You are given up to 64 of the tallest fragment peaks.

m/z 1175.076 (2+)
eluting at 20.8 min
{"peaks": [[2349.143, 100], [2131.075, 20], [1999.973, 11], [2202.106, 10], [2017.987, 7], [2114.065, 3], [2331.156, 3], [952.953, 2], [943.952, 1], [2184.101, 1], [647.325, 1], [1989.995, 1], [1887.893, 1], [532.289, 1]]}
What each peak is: 647.33 is y6, 943.95 is b17-H2O^2, 952.95 is b17^2, 1990.00 is a18, 1999.97 is b18-H2O, 2017.99 is b18, 2131.08 is b19, 2184.10 is b20-H2O, 2202.11 is b20
Top hit: TNVILSM[Oxidation]DNNRSLDLDSIIAE
Assignment confidence: uncertain
Other contenders: TNVILSM[Oxidation]DNSRNLDLDSIIAE (uncertain)
Another sequence also explains some of the peaks.
Precursor neutral mass: 2348.137 Da

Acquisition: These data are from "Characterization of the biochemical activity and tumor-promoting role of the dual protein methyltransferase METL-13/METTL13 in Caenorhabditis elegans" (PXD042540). This one is from Caenorhabditis elegans. The proteins underwent Glu-C digestion.